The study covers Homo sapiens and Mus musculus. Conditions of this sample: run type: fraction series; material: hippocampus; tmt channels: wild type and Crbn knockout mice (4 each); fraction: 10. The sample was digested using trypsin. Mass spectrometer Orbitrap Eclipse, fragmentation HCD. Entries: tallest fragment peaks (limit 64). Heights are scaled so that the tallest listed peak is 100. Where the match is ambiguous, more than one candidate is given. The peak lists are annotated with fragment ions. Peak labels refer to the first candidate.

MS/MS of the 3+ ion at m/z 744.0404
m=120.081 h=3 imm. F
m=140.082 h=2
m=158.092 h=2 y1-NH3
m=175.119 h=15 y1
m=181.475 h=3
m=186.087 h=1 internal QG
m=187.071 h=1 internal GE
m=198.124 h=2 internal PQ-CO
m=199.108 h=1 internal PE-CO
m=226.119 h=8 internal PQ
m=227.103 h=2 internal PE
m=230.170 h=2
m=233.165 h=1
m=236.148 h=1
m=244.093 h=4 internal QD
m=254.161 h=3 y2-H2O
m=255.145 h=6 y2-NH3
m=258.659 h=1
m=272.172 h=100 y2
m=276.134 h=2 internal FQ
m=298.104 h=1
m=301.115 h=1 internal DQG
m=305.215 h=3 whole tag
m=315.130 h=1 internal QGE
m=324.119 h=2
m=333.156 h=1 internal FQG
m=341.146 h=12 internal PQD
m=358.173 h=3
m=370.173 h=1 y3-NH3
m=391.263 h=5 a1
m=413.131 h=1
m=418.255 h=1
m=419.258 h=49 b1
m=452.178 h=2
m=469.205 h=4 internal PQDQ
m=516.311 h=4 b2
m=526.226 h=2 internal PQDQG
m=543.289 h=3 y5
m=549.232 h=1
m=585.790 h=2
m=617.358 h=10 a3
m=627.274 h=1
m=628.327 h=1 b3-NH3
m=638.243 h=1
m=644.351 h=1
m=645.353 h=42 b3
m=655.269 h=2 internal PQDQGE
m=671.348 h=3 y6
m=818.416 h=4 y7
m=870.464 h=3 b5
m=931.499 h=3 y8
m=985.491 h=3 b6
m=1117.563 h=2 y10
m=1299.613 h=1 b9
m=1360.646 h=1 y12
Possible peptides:
* [TMTpro]-NPEPQDQGELFQGVDPR (0.99)
Theoretical neutral mass: 2229.0987 Da
Mass error: +0.3 ppm
Bond coverage: 12 of 16
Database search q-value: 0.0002
Organism: Mus musculus
Measured neutral mass: 2229.099 Da